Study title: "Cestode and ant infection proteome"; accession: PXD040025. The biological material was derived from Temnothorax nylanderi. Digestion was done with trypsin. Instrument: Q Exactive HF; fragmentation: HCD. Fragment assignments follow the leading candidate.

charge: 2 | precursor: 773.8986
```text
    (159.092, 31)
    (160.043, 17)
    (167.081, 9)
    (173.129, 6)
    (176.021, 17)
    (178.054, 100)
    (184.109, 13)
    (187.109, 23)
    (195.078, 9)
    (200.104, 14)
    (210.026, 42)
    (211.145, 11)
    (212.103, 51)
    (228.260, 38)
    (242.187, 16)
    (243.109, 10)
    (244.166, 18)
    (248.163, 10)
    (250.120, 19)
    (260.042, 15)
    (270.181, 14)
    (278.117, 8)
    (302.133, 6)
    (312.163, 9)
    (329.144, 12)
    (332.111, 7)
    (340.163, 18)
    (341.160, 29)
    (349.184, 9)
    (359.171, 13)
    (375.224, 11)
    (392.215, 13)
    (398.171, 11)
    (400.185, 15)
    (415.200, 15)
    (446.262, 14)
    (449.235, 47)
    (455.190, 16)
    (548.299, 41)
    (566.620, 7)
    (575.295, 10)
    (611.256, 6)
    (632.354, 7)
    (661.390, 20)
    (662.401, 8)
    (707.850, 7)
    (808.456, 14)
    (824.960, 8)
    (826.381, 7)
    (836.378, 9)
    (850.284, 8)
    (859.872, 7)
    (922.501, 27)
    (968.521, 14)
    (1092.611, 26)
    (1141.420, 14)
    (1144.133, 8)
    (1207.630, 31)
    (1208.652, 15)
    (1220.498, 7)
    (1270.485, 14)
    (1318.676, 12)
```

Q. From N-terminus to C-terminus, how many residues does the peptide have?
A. 15 residues.

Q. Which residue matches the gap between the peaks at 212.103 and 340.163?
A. A residue mass of 128.059, that of glutamine (Q), matches the observed gap of 128.060.

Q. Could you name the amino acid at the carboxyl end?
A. Residue: lysine (K).

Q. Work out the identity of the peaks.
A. 184.109: a2, 195.078: b2-NH3, 212.103: b2, 248.163: y2, 270.181: internal IVG, 312.163: a3, 340.163: b3, 392.215: y4, 400.185: internal DGLN, 449.235: y5, 455.190: b4, 548.299: y6, 661.390: y7, 808.456: y8, 922.501: y9, 1092.611: y11, 1207.630: y12, 1318.676: y13-NH3

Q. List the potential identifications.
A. PNQDGLNFIVGGSTK
Assignment confidence: 0.99
Not ruled out: none found